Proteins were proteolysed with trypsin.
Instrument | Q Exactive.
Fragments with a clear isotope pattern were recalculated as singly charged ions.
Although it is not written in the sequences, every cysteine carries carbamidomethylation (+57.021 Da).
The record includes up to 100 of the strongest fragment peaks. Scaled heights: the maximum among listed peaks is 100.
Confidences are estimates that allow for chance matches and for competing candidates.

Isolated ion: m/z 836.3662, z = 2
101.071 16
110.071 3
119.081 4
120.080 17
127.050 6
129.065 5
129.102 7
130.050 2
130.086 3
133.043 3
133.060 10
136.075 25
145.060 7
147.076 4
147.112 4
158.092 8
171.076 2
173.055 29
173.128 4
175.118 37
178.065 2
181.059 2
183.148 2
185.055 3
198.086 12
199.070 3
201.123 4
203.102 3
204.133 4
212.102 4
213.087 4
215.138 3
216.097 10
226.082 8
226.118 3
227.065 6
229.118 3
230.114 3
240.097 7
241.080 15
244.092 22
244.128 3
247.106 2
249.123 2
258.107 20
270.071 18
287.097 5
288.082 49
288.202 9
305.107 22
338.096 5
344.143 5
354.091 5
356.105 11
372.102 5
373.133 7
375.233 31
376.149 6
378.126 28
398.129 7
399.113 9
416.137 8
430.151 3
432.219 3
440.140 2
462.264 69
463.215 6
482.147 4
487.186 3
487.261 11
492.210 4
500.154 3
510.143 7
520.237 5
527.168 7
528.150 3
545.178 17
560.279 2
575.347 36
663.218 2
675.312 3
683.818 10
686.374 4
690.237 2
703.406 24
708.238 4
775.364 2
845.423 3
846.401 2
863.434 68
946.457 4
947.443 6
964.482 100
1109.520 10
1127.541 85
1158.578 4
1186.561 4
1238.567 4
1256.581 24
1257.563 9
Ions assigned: y8 = 964.482, y9 = 1127.541, y4 = 462.264, y7 = 863.434, b3 = 288.082, y1 = 175.118, y5 = 575.347, y3 = 375.233, b2 = 173.055, imm Y = 136.075, y6 = 703.406, y10 = 1256.581, int. DQ = 244.092, int. QE = 258.107, b3-18 = 270.071, b5 = 545.178, imm Q = 101.071, y11-18^2+ = 683.818, y9-18 = 1109.520, int. DQ-28 = 216.097, y2 = 288.202, b4-17 = 399.113, b4 = 416.137, y1-17 = 158.092, b5-18 = 527.168, int. DQE = 373.133, b4-18 = 398.129, a2 = 145.060, int. QE-18 = 240.097, y8-17 = 947.443, int. LS = 201.123, int. LS-28 = 173.128, y8-18 = 946.457, b6 = 708.238, y6-17 = 686.374, y10-18 = 1238.567, int. GDQE = 430.151, int. QE-28 = 230.114, imm C(cam) = 133.043, b5-17 = 528.150, y7-18 = 845.423, y7^2+ = 432.219, y7-17 = 846.401, b6-18 = 690.237
Shortlist:
  DGDQEYTCQLSSLR 0.99
Mods: only the fixed ones
Molecular formula: C67H106N20O28S
Theoretical neutral mass: 1670.7206 Da
Intensity explained: 72%
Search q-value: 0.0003
Protein: Endonuclease LCL3 (DASC09_028880, A0AAV5QN32)
Measured neutral mass: 1670.718 Da